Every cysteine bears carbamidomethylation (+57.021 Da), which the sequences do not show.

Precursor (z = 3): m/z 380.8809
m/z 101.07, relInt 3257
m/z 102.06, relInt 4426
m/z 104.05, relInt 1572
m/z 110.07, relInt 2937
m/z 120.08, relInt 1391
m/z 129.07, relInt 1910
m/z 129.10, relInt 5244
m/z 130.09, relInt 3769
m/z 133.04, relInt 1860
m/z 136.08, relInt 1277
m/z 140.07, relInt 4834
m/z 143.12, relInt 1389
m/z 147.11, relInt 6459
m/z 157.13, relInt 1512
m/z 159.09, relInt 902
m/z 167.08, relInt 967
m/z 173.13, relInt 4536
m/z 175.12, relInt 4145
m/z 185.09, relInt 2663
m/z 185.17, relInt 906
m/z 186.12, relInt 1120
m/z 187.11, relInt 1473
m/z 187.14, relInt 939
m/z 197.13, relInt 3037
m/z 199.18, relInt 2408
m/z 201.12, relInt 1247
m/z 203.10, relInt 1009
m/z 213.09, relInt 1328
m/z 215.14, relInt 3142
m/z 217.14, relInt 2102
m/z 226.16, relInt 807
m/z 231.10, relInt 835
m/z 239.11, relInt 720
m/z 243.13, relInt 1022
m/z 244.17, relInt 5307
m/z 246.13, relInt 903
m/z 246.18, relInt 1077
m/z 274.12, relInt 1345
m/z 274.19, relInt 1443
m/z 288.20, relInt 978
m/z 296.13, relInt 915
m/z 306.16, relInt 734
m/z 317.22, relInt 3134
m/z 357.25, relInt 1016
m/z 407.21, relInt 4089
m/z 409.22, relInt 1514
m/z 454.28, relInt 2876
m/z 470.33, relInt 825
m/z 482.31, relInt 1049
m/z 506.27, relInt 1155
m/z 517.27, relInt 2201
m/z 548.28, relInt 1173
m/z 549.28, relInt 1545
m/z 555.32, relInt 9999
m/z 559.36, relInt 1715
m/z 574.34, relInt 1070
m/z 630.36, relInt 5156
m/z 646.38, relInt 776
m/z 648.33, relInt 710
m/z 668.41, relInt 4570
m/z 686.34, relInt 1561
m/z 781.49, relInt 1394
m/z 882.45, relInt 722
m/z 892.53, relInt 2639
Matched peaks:
147.11  y1
317.22  y3
454.28  y4
555.32  y5
668.41  y6
781.49  y7
231.10  b2
129.10  y1-H2O
130.09  y1-NH3
892.53  y8-H2O
213.09  b2-H2O
102.06  a1
203.10  a2
296.13  THG internal
409.22  ITHG internal
110.07  imm H
Leading candidate: ETELITHGLK - 0.99
Modified residues: none | Formula: C50H85N13O17 | Precursor mass error: +2.0 ppm | Share of listed intensity explained: 38% | Cleavages seen: 7 of 9 | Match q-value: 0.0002 | Protein: Lysophospholipase, putative (Tb08.11J15.160, D6XM23) | Species: Trypanosoma brucei | Stretches of unproven order: E1-T2, G8-L9

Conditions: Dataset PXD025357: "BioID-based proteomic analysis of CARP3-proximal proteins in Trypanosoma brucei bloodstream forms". Origin (species): Trypanosoma brucei. Experimental condition: material: cells; time: bloodstream form. Protein digestion was performed with trypsin. Data were collected on Q Exactive. Peaks come from MaxQuant's processed lists, in which most multiply charged fragments are given as 1+.